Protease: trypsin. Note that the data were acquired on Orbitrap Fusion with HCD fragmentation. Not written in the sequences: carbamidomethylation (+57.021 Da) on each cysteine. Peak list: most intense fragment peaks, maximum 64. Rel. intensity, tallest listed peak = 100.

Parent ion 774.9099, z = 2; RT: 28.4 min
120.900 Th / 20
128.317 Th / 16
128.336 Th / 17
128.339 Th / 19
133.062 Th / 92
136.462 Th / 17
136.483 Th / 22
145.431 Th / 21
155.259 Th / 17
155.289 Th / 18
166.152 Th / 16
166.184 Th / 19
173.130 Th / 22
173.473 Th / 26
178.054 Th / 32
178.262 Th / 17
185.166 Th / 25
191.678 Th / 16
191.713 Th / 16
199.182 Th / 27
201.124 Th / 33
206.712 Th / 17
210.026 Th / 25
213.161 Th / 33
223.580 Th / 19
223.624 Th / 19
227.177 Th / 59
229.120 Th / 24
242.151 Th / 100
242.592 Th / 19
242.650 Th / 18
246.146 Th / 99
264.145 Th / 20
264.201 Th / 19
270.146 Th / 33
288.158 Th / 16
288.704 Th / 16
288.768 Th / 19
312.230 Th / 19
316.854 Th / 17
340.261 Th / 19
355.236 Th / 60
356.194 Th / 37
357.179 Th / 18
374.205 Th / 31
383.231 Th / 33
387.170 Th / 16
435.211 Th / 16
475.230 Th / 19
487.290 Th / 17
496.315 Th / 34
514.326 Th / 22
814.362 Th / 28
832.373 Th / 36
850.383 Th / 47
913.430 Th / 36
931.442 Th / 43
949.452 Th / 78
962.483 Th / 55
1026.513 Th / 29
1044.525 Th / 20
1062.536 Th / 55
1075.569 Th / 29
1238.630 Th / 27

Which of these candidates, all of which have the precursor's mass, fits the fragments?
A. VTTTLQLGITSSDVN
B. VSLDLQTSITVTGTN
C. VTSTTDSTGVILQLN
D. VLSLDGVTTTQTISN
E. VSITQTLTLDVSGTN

It is C, VTSTTDSTGVILQLN. Matches among the b and y ions: 2 for A, 1 for B, 9 for C, 2 for D and 1 for E.

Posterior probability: 99%
Fragment annotation: y1 (133.062); a2 (173.130); b2 (201.124); y2-NH3 (229.120); y2 (246.146); b3-H2O (270.146); b3 (288.158); ILQ internal (355.236); y3-H2O (356.194); y3-NH3 (357.179); y3 (374.205); y4 (487.290); b9-H2O (832.373); b9 (850.383); b10-H2O (931.442); b10 (949.452); b11-H2O (1044.525); b11 (1062.536)